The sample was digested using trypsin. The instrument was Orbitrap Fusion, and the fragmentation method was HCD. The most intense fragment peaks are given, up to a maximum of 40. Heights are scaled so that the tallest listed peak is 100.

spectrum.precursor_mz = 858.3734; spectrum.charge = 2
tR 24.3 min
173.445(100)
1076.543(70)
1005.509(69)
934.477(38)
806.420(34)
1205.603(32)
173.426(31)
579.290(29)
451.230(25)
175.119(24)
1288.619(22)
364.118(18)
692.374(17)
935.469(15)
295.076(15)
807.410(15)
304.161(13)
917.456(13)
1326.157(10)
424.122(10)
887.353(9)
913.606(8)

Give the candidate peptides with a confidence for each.
SEM[+15.9949]M[+15.9949]EAAQNLQFER (confidence 99%)

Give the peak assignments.
m/z 175.119: y1
m/z 304.161: y2
m/z 451.230: y3
m/z 579.290: y4
m/z 692.374: y5
m/z 806.420: y6
m/z 934.477: y7
m/z 1005.509: y8
m/z 1076.543: y9
m/z 1205.603: y10
m/z 364.118: b3
m/z 917.456: y7-NH3
m/z 295.076: int. M[+15.9949]M[+15.9949]
m/z 424.122: int. EM[+15.9949]M[+15.9949]